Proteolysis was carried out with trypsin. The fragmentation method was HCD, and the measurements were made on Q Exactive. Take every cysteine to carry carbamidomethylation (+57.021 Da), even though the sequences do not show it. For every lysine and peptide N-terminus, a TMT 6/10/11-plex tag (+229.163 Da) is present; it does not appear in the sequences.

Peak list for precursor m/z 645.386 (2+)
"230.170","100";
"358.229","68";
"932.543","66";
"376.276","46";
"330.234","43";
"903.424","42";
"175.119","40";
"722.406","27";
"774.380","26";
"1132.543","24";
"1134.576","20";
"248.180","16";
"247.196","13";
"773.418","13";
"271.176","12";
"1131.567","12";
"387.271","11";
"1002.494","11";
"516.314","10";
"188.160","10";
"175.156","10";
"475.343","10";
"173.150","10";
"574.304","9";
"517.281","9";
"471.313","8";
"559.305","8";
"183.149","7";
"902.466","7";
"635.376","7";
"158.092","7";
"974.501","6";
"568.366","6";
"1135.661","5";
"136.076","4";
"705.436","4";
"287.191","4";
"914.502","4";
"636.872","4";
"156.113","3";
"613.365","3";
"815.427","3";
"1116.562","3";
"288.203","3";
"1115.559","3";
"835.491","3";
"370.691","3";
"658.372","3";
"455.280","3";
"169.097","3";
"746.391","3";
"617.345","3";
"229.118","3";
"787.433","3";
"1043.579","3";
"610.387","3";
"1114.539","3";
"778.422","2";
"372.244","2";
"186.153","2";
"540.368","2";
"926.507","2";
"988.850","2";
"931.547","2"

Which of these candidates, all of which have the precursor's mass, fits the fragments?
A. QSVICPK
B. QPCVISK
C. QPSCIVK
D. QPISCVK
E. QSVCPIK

D
Matched ions (b and y): 4 for A, 6 for B, 8 for C, 11 for D and 4 for E.

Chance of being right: 99%
Interpreted peaks: 230.170 is whole tag | 330.234 is a1 | 358.229 is b1 | 376.276 is y1 | 455.280 is b2 | 475.343 is y2 | 540.368 is a3 | 568.366 is b3 | 635.376 is y3 | 636.872 is precursor-NH3 2+ | 722.406 is y4 | 787.433 is a5 | 815.427 is b5 | 835.491 is y5 | 914.502 is b6 | 932.543 is y6